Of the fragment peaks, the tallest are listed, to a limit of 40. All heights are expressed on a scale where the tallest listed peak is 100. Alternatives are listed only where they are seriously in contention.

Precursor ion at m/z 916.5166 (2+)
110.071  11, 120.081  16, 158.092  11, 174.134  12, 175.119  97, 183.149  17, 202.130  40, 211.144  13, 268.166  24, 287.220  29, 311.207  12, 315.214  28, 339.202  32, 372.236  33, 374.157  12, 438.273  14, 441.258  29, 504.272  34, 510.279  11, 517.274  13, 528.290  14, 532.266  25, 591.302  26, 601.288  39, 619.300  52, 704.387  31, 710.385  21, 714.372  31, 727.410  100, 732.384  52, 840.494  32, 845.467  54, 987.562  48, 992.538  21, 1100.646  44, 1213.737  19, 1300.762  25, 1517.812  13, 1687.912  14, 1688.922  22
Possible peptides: {"[iTRAQ4plex]-GLGC[Carbamidomethyl]SLLFIPLGAVDR": "confident"}
PTMs: an iTRAQ 4-plex tag on the N-terminus and carbamidomethylation on C4
Molecular formula: C80[13C]3H138N21[15N]O22S
Calculated mass: 1831.0148 Da
Precursor error: +2.1 ppm
Intensity explained: 89%
Backbone bonds with an ion: 11 of 15
From protein: Dol-P-Man:Man(7)GlcNAc(2)-PP-Dol alpha-1,6-mannosyltransferase (Alg12, Q8VDB2)
Species: Mus musculus
Observed mass: 1831.019 Da
Residues whose order the peaks leave open: P10-L11, G12-D15
What each peak is: 175.12 is y1 | 517.27 is y5 | 727.41 is y7 | 840.49 is y8 | 987.56 is y9 | 1100.65 is y10 | 1213.74 is y11 | 1300.76 is y12 | 1517.81 is y14 | 202.13 is b1 | 315.21 is b2 | 372.24 is b3 | 532.27 is b4 | 619.30 is b5 | 732.38 is b6 | 845.47 is b7 | 992.54 is b8 | 158.09 is y1-NH3 | 710.39 is y7-NH3 | 601.29 is b5-H2O | 714.37 is b6-H2O | 174.13 is a1 | 287.22 is a2 | 504.27 is a4 | 591.30 is a5 | 704.39 is a6 | 183.15 is int. IP-CO | 211.14 is int. IP | 268.17 is int. PLG | 339.20 is int. PLGA | 438.27 is int. PLGAV | 120.08 is imm(F)

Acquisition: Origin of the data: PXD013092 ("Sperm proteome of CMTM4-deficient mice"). This sample is of Mus musculus origin. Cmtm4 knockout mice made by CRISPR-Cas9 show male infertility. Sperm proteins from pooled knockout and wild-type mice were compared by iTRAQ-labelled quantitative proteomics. Recorded for this sample: material: sperm; itraq mix: Cmtm4 knockout and wild type. Proteolysis: trypsin. Measurements were performed with Q Exactive as the instrument.